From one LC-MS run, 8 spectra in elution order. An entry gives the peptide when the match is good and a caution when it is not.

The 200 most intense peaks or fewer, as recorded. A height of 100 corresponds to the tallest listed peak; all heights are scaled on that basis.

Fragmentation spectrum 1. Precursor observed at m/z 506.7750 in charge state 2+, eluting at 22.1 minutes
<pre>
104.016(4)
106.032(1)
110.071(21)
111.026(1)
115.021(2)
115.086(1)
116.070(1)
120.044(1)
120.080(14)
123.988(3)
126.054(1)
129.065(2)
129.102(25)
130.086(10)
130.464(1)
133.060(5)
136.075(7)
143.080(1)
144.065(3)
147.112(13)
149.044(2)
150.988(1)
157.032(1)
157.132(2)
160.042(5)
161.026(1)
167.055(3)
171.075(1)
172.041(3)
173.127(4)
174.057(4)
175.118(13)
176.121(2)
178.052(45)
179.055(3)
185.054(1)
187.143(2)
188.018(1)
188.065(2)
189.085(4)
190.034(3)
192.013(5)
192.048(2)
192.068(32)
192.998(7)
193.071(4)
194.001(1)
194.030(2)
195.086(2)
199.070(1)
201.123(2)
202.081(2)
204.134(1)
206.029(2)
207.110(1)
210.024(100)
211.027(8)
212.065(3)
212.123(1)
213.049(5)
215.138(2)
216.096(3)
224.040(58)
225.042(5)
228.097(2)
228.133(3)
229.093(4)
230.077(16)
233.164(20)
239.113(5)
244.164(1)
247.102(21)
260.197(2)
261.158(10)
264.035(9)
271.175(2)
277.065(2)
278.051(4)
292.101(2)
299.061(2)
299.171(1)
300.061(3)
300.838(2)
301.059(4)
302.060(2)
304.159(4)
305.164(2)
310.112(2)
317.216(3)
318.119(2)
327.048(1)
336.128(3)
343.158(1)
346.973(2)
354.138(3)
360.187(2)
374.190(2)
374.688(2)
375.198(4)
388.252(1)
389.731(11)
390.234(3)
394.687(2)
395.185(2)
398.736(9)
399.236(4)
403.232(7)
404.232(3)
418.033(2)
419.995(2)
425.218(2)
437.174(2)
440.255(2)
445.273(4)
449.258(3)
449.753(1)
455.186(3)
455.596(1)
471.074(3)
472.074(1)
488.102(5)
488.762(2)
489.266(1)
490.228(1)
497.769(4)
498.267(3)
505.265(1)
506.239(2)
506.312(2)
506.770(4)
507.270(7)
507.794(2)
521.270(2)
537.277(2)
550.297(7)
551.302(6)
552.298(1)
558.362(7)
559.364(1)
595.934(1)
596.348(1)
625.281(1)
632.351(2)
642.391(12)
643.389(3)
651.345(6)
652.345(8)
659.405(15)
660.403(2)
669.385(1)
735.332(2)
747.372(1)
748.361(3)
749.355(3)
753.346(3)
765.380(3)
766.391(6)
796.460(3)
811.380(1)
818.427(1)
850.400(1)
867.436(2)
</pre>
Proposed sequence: DTHTLGAGLK (0.99)
Formula: C43H73N13O15 | Intensity explained: 21%
Identified fragments:
m/z 110.07: imm. H
m/z 129.10: y1-H2O
m/z 130.09: y1-NH3
m/z 147.11: y1
m/z 189.09: a2
m/z 199.07: b2-H2O
m/z 260.20: y2
m/z 299.17: internal LGAG
m/z 317.22: y3
m/z 336.13: b3-H2O
m/z 354.14: b3
m/z 388.25: y4
m/z 389.73: y8-H2O 2+
m/z 390.23: y8-H2O 2+ isotope
m/z 398.74: y8 2+
m/z 399.24: y8 2+ isotope
m/z 437.17: b4-H2O
m/z 440.26: y9-H2O 2+
m/z 445.27: y5
m/z 449.26: y9 2+
m/z 455.19: b4
m/z 497.77: parent-H2O 2+
m/z 498.27: parent-H2O 2+ isotope
m/z 506.77: parent 2+
m/z 558.36: y6
m/z 559.36: y6 isotope
m/z 625.28: b6
m/z 659.41: y7
m/z 660.40: y7 isotope
m/z 735.33: b8-H2O
m/z 753.35: b8
m/z 796.46: y8

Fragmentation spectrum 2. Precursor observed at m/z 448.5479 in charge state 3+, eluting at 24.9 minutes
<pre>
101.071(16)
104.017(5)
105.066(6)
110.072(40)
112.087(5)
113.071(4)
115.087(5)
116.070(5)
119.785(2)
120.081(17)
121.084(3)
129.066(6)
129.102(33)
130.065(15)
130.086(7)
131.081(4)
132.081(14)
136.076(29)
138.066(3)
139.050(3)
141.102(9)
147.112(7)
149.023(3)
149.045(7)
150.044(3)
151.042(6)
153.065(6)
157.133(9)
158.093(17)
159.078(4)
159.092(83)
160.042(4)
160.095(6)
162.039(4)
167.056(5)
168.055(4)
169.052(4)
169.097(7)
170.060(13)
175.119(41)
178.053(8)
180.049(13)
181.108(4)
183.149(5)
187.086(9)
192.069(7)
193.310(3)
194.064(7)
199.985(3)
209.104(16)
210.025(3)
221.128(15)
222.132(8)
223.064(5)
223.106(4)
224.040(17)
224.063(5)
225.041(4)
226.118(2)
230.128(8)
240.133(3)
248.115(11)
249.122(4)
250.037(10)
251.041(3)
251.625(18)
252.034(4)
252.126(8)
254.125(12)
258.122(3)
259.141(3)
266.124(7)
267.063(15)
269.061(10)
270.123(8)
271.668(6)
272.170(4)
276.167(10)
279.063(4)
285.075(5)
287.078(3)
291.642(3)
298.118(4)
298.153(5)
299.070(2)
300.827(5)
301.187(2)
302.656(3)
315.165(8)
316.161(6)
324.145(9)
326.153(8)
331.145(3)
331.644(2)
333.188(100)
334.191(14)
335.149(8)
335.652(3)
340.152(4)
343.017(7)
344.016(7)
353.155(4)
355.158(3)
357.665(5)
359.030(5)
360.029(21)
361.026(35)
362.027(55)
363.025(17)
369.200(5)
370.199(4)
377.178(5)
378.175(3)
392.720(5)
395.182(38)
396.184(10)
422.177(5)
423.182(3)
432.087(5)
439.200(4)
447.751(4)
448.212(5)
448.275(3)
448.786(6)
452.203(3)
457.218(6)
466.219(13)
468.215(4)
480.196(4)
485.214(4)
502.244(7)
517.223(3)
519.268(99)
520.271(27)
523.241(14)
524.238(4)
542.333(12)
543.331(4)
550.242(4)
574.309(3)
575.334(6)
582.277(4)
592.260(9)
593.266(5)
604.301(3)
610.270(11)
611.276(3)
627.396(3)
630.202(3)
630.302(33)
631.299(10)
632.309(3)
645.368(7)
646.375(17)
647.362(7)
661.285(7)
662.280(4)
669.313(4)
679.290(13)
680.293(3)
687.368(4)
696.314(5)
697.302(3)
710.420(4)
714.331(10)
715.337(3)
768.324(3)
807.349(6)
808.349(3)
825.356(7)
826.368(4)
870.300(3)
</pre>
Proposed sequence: AWHAGSSQWGTR (0.99)
Formula: C59H82N20O17 | Intensity explained: 47%
Identified fragments:
m/z 101.07: imm. Q
m/z 110.07: imm. H
m/z 112.09: imm. R-NH3
m/z 129.07: internal AG
m/z 131.08: internal GT-CO
m/z 158.09: y1-NH3
m/z 159.08: internal GT
m/z 159.09: imm. W
m/z 160.10: imm. W isotope
m/z 175.12: y1
m/z 181.11: internal HA-CO
m/z 209.10: internal HA
m/z 230.13: a2
m/z 251.63: y4-NH3 2+
m/z 252.13: y4-NH3 2+ isotope
m/z 258.12: b2
m/z 259.14: y2-NH3
m/z 266.12: internal HAG
m/z 276.17: y2
m/z 315.17: y5-H2O 2+
m/z 316.16: y3-NH3
m/z 324.15: internal WH
m/z 333.19: y3
m/z 334.19: y3 isotope
m/z 340.15: b7-H2O 2+
m/z 353.16: internal HAGS
m/z 395.18: b3
m/z 396.18: b3 isotope
m/z 452.20: internal WHAG
m/z 466.22: b4
m/z 502.24: y4-NH3
m/z 519.27: y4
m/z 520.27: y4 isotope
m/z 523.24: b5
m/z 582.28: a6
m/z 592.26: b6-H2O
m/z 593.27: b6-H2O isotope
m/z 610.27: b6
m/z 611.28: b6 isotope
m/z 630.30: y5-NH3
m/z 669.31: a7
m/z 679.29: b7-H2O
m/z 680.29: b7-H2O isotope
m/z 697.30: b7
m/z 807.35: b8-H2O
m/z 808.35: b8-H2O isotope
m/z 825.36: b8

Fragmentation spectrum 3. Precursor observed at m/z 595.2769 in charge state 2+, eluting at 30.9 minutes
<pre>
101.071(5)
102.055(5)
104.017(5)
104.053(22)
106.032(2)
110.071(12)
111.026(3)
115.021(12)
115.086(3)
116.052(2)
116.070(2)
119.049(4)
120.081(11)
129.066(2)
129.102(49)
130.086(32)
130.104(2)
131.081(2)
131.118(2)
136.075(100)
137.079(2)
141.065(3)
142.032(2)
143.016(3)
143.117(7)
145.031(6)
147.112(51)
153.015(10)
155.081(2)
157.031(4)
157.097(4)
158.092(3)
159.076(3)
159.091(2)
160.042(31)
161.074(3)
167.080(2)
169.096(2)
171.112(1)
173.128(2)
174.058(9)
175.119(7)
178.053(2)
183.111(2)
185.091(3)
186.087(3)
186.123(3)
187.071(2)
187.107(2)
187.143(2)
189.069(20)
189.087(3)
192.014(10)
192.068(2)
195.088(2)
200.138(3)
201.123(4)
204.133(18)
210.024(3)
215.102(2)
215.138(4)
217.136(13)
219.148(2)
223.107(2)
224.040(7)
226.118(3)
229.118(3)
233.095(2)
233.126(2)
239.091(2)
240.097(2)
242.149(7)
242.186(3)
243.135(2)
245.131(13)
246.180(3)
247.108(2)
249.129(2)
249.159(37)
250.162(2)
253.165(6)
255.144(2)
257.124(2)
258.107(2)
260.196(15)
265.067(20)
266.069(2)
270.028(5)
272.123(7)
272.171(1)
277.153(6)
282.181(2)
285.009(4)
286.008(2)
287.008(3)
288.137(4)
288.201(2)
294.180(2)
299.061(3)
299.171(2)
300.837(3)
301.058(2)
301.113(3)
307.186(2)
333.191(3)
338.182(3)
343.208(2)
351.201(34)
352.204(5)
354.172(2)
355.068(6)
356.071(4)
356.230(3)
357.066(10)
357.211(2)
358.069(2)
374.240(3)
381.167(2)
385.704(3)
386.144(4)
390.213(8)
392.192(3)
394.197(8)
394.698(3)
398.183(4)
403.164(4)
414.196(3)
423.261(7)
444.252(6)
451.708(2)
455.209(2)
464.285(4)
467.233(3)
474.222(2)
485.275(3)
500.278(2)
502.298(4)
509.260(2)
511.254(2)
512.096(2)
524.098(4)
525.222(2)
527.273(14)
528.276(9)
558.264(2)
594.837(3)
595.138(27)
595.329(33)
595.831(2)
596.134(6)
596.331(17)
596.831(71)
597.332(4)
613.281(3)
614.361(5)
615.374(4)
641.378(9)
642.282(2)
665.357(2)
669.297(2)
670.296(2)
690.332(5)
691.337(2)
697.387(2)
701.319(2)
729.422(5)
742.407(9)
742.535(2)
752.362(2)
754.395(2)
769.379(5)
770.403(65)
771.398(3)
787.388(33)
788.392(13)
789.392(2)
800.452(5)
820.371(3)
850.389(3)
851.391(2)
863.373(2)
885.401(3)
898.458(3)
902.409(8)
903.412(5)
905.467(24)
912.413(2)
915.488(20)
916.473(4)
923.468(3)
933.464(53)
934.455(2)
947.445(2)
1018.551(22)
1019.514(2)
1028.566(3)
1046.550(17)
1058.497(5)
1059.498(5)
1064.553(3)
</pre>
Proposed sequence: MGVDPYHGWK (0.99)
Formula: C55H76N14O14S | Intensity explained: 30%
Identified fragments:
m/z 104.05: imm. M
m/z 110.07: imm. H
m/z 129.10: y1-H2O
m/z 130.09: y1-NH3
m/z 130.10: y1-H2O isotope
m/z 136.08: imm. Y
m/z 137.08: imm. Y isotope
m/z 147.11: y1
m/z 159.09: imm. W
m/z 161.07: a2
m/z 189.07: b2
m/z 272.12: internal GVD
m/z 288.14: b3
m/z 333.19: y2
m/z 381.17: internal HGW
m/z 390.21: y3
m/z 394.20: y6 2+
m/z 394.70: y6 2+ isotope
m/z 398.18: internal PYH
m/z 403.16: b4
m/z 451.71: y7 2+
m/z 509.26: y4-H2O
m/z 527.27: y4
m/z 528.28: y4 isotope
m/z 690.33: y5
m/z 691.34: y5 isotope
m/z 787.39: y6
m/z 788.39: y6 isotope
m/z 789.39: y6 2nd isotope
m/z 902.41: y7
m/z 903.41: y7 isotope
m/z 1058.50: y9
m/z 1059.50: y9 isotope

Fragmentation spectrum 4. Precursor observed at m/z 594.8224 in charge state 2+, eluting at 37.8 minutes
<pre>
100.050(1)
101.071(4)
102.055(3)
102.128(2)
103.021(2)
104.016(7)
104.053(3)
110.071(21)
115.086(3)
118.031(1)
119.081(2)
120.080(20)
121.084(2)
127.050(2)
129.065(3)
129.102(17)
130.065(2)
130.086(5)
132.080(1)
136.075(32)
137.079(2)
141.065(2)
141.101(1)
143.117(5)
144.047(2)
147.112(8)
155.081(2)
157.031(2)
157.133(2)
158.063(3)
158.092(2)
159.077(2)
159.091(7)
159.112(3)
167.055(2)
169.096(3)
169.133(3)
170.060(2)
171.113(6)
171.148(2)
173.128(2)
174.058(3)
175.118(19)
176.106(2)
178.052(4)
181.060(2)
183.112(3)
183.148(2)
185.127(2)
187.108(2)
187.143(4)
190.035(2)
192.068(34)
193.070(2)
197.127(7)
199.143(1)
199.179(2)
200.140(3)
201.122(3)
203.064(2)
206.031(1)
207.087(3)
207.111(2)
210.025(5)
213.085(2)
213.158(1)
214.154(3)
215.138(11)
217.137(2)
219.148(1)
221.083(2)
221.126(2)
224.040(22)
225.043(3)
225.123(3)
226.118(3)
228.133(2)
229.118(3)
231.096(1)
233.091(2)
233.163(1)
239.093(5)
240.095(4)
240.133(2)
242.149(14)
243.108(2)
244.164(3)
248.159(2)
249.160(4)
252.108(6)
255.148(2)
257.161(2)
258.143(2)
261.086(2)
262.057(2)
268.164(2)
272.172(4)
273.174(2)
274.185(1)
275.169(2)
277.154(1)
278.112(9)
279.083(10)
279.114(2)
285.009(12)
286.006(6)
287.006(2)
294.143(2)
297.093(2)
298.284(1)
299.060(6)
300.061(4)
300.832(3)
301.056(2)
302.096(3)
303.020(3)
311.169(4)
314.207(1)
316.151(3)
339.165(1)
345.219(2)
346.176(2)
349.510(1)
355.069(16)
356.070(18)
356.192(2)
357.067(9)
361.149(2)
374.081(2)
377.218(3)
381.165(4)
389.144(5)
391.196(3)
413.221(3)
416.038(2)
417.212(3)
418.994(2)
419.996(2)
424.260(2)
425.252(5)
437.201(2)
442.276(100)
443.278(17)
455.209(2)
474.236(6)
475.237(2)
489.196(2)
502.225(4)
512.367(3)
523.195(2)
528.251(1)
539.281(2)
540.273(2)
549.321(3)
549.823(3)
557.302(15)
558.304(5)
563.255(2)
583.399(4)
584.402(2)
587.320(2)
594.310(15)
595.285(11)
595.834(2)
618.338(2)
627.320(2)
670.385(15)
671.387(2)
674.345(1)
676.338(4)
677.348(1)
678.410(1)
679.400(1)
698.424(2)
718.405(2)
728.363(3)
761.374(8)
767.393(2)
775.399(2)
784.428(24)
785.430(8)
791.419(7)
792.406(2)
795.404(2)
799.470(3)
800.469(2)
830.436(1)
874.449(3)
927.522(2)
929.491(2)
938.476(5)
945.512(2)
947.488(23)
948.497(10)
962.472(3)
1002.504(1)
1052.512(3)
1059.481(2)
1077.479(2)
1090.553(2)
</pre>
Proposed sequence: AGLYNLDPAVR (0.50); AGIYNLDPAVR (0.50)
Leucine and isoleucine cannot be told apart here.
Identified fragments (first sequence):
m/z 101.07: a2
m/z 129.07: b2
m/z 136.08: imm. Y
m/z 137.08: imm. Y isotope
m/z 158.09: y1-NH3
m/z 175.12: y1
m/z 214.15: a3
m/z 242.15: b3
m/z 257.16: y2-NH3
m/z 268.16: internal PAV
m/z 274.19: y2
m/z 391.20: internal LYN
m/z 425.25: y4-NH3
m/z 442.28: y4
m/z 443.28: y4 isotope
m/z 502.23: b5-NH3
m/z 540.27: y5-NH3
m/z 557.30: y5
m/z 558.30: y5 isotope
m/z 670.39: y6
m/z 671.39: y6 isotope
m/z 784.43: y7
m/z 785.43: y7 isotope
m/z 947.49: y8
m/z 948.50: y8 isotope

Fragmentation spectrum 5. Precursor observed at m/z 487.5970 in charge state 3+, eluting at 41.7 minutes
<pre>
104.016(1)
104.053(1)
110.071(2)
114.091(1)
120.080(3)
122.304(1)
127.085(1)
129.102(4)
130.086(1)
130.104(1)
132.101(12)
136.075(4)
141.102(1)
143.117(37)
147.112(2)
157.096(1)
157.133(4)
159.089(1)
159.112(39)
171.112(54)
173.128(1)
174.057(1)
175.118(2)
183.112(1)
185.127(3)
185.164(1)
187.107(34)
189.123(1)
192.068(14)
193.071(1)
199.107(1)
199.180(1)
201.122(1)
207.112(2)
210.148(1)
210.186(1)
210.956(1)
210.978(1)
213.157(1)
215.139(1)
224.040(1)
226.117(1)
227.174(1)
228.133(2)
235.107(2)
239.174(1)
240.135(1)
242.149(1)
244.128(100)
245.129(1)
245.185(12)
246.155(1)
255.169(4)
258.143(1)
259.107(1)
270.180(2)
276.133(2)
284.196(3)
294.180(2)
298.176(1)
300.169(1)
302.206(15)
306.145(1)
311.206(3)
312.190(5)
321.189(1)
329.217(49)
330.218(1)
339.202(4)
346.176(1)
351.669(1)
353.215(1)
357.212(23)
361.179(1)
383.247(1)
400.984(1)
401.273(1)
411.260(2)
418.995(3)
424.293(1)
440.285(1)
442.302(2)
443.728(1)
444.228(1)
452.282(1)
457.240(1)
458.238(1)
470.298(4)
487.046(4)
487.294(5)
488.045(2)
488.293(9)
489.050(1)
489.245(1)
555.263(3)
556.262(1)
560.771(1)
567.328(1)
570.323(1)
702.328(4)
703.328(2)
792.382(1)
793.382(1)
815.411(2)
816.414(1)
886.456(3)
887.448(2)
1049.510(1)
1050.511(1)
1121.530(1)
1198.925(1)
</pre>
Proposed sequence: LAGVAYALFGHGER (0.90)
Formula: C67H101N19O18 | Intensity explained: 7%
Identified fragments:
m/z 110.07: imm. H
m/z 120.08: imm. F
m/z 136.08: imm. Y
m/z 157.13: a2
m/z 175.12: y1
m/z 185.13: b2
m/z 242.15: b3
m/z 351.67: y6 2+
m/z 361.18: y3
m/z 443.73: y8 2+
m/z 444.23: y8 2+ isotope
m/z 555.26: y5
m/z 556.26: y5 isotope
m/z 702.33: y6
m/z 703.33: y6 isotope
m/z 815.41: y7
m/z 816.41: y7 isotope
m/z 886.46: y8
m/z 1049.51: y9
m/z 1050.51: y9 isotope

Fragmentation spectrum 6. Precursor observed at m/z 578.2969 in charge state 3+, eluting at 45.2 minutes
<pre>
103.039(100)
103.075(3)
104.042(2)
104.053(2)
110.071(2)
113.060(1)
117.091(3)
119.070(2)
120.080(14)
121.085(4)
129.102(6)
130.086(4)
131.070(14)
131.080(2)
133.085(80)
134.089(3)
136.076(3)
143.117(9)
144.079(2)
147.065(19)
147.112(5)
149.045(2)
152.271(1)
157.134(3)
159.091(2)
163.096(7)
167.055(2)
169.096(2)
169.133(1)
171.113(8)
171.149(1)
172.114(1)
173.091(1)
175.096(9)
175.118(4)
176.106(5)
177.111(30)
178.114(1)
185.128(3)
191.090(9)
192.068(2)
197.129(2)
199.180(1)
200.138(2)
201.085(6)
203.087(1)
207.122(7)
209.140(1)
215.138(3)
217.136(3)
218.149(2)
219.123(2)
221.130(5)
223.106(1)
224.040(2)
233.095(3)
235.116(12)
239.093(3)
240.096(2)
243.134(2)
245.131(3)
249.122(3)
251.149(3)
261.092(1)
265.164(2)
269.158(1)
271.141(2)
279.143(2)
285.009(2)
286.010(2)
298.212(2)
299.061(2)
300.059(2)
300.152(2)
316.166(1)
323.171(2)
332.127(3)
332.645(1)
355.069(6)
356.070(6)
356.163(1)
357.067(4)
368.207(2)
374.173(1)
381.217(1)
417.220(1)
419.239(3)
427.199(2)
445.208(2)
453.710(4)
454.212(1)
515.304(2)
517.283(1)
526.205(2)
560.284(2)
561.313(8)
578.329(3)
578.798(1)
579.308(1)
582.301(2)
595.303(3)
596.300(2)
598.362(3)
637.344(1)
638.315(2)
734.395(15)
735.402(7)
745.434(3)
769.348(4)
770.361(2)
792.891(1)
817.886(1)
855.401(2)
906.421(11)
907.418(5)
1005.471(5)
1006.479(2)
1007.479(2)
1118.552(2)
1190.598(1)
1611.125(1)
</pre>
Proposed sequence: VAEMLALVHMQEYAK (0.90)
Formula: C77H125N19O22S2 | Intensity explained: 15%
Identified fragments:
m/z 104.05: imm. M
m/z 110.07: imm. H
m/z 129.10: y1-H2O
m/z 130.09: y1-NH3
m/z 136.08: imm. Y
m/z 143.12: a2
m/z 147.11: y1
m/z 171.11: b2
m/z 172.11: b2 isotope
m/z 200.14: y2-H2O
m/z 218.15: y2
m/z 300.15: b3
m/z 381.22: y3
m/z 453.71: y7 2+
m/z 454.21: y7 2+ isotope
m/z 595.30: y10 2+
m/z 638.32: y5
m/z 769.35: y6
m/z 906.42: y7
m/z 907.42: y7 isotope
m/z 1005.47: y8
m/z 1006.48: y8 isotope
m/z 1007.48: y8 2nd isotope
m/z 1118.55: y9

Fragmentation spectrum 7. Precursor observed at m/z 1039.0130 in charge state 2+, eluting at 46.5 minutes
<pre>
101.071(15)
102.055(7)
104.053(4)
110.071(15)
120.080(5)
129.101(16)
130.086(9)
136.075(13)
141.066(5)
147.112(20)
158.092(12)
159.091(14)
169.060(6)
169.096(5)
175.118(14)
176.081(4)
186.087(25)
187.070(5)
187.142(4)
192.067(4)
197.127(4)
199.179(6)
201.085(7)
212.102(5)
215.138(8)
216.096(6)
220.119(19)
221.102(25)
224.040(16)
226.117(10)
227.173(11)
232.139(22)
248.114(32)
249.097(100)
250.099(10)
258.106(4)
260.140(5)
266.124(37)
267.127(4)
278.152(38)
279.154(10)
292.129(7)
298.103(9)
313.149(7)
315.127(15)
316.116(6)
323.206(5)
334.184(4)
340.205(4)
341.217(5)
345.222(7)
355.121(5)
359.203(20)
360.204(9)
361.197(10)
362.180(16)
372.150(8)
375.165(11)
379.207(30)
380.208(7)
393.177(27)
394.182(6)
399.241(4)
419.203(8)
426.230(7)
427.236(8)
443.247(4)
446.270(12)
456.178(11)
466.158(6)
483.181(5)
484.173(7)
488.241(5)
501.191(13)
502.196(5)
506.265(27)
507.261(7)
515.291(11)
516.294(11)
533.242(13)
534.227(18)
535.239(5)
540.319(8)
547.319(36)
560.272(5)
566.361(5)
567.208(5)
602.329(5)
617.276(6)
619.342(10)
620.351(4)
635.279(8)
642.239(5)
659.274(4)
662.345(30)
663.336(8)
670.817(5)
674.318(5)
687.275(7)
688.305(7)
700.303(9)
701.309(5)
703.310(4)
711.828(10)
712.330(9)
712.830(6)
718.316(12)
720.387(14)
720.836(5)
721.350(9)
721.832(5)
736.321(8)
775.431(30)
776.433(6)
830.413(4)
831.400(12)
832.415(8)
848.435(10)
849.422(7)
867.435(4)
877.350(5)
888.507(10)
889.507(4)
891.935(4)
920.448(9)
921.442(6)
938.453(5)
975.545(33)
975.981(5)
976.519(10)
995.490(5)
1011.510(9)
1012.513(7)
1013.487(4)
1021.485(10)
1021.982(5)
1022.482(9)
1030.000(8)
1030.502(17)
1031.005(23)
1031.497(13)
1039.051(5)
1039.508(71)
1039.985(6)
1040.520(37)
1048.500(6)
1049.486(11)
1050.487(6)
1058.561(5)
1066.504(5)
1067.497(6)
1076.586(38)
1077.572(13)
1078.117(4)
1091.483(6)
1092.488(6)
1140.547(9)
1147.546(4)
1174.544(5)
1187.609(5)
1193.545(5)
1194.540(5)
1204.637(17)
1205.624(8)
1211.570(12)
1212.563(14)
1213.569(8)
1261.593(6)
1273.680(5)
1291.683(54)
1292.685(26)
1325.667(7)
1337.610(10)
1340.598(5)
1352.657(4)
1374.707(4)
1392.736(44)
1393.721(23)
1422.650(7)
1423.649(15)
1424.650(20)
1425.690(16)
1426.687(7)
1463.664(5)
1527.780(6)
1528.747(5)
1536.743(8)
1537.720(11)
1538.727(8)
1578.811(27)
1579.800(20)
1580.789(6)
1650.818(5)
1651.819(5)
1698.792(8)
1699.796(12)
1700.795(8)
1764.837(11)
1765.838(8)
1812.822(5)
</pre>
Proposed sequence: QHIGDTTLAEYQTIIDMK (0.99)
Formula: C90H145N23O31S | Intensity explained: 35%
Identified fragments:
m/z 101.07: a1
m/z 102.06: imm. E
m/z 104.05: imm. M
m/z 110.07: imm. H
m/z 129.10: y1-H2O
m/z 130.09: y1-NH3
m/z 136.08: imm. Y
m/z 147.11: y1
m/z 248.11: b2-H2O
m/z 249.10: b2-NH3
m/z 250.10: b2-NH3 isotope
m/z 260.14: y2-H2O
m/z 266.12: b2
m/z 267.13: b2 isotope
m/z 278.15: y2
m/z 279.15: y2 isotope
m/z 361.20: b3-H2O
m/z 362.18: b3-NH3
m/z 375.17: y3-H2O
m/z 379.21: b3
m/z 380.21: b3 isotope
m/z 393.18: y3
m/z 394.18: y3 isotope
m/z 419.20: b4-NH3
m/z 443.25: internal TIID
m/z 488.24: y4-H2O
m/z 506.27: y4
m/z 533.24: b5-H2O
m/z 534.23: b5-NH3
m/z 619.34: y5
m/z 635.28: b6-NH3
m/z 670.82: b12-NH3 2+
m/z 720.39: y6
m/z 720.84: b13-H2O 2+
m/z 736.32: b7-NH3
m/z 848.44: b8-H2O
m/z 849.42: b8-NH3
m/z 891.94: b16-NH3 2+
m/z 920.45: b9-NH3
m/z 1011.51: y8
m/z 1012.51: y8 isotope
m/z 1030.00: parent-H2O 2+
m/z 1030.50: parent-NH3 2+
m/z 1031.01: parent-NH3 2+ isotope
m/z 1048.50: b10-H2O
m/z 1049.49: b10-NH3
m/z 1050.49: b10-NH3 isotope
m/z 1066.50: b10
m/z 1140.55: y9
m/z 1194.54: y10-NH3
m/z 1211.57: b11-H2O
m/z 1212.56: b11-NH3
m/z 1213.57: b11-NH3 isotope
m/z 1340.60: b12-NH3
m/z 1425.69: y12
m/z 1426.69: y12 isotope
m/z 1698.79: y15
m/z 1699.80: y15 isotope
m/z 1700.80: y15 2nd isotope

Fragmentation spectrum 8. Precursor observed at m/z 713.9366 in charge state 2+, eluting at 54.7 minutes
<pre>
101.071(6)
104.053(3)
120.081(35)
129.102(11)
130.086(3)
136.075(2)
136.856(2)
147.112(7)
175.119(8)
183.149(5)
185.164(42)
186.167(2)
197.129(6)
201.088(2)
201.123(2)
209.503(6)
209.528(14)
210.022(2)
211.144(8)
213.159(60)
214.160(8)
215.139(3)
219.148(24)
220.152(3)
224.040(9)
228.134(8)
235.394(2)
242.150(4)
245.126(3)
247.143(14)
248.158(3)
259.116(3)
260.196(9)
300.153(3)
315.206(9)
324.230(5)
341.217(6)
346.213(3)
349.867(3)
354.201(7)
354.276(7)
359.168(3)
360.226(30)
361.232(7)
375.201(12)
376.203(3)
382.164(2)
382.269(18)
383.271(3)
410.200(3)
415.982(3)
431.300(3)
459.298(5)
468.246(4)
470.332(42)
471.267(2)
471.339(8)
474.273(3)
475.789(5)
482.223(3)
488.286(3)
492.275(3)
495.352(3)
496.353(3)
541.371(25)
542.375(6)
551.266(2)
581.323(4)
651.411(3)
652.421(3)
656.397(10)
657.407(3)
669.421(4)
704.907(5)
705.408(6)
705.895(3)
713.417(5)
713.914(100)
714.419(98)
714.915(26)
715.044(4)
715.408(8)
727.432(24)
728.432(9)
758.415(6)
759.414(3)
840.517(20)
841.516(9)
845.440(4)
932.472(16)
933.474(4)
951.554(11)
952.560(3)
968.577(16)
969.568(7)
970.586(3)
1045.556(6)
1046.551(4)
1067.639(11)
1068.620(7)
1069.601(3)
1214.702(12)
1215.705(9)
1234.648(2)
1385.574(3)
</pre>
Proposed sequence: IVFVQLADAPLLK (0.99)
Formula: C69H115N15O17 | Intensity explained: 53%
Identified fragments:
m/z 101.07: imm. Q
m/z 120.08: imm. F
m/z 129.10: y1-H2O
m/z 130.09: y1-NH3
m/z 147.11: y1
m/z 183.15: internal PL-CO
m/z 185.16: a2
m/z 186.17: a2 isotope
m/z 211.14: internal PL
m/z 213.16: b2
m/z 214.16: b2 isotope
m/z 219.15: internal VF-CO
m/z 220.15: internal VF-CO isotope
m/z 228.13: internal VQ
m/z 242.15: internal QL
m/z 247.14: internal VF
m/z 260.20: y2
m/z 300.15: internal LAD
m/z 341.22: internal VQL
m/z 346.21: internal VFV
m/z 360.23: b3
m/z 361.23: b3 isotope
m/z 375.20: internal FVQ
m/z 376.20: internal FVQ isotope
m/z 431.30: a4
m/z 459.30: b4
m/z 470.33: y4
m/z 471.34: y4 isotope
m/z 474.27: internal VFVQ
m/z 475.79: y9-H2O 2+
m/z 488.29: internal FVQL
m/z 541.37: y5
m/z 542.38: y5 isotope
m/z 656.40: y6
m/z 727.43: y7
m/z 728.43: y7 isotope
m/z 840.52: y8
m/z 841.52: y8 isotope
m/z 951.55: y9-NH3
m/z 952.56: y9-NH3 isotope
m/z 968.58: y9
m/z 1067.64: y10
m/z 1214.70: y11
m/z 1215.71: y11 isotope

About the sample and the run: The digestion used trypsin. Instrument: Q Exactive HF.